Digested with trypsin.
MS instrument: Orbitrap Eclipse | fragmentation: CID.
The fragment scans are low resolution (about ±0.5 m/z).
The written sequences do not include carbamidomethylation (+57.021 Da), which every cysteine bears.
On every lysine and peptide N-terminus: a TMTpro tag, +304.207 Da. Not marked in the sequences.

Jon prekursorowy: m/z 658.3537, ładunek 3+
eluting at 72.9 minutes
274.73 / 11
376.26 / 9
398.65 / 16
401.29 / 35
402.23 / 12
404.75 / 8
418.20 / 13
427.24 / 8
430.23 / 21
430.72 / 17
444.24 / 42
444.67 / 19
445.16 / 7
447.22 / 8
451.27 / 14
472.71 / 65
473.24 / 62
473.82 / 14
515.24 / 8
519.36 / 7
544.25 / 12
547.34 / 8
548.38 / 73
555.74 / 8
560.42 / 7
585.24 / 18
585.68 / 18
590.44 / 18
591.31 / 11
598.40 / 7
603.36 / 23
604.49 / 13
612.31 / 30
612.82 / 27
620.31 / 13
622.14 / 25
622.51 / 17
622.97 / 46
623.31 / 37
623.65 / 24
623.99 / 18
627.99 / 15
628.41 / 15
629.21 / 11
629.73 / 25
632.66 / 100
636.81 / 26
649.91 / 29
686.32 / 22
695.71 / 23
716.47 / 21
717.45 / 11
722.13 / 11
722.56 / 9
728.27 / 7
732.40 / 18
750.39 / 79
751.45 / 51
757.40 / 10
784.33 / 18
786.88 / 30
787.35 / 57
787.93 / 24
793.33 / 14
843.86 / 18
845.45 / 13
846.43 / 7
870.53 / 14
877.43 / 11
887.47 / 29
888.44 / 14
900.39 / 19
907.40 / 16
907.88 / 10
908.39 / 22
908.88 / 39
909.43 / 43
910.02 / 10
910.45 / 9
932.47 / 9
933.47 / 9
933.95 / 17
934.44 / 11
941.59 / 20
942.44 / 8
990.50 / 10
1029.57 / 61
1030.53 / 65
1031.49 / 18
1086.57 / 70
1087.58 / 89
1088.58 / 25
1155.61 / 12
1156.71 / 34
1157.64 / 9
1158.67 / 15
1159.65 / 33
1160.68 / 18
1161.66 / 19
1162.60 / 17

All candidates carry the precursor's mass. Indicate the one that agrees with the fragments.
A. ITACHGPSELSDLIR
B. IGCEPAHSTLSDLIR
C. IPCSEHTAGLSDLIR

Choose A, ITACHGPSELSDLIR. Number of matched b and y ions: 23 for A, 11 for B and 12 for C.

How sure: 99%
Annotation:
750.39,b4
1086.57,y10
472.71,b6²⁺
1029.57,y9
787.35,b12²⁺
444.24,b5²⁺
401.29,y3
612.31,y11²⁺
887.47,b5
603.36,y5
686.32,b10²⁺
716.47,y6
590.44,b3
732.40,b4-H2O
888.44,b5+i
418.20,b1
845.45,y7
544.25,y10²⁺
402.23,y3+i
717.45,y6+i
932.47,y8
515.24,y9²⁺
555.74,b8-H2O²⁺
846.43,y7+i
728.27,y13²⁺
519.36,b2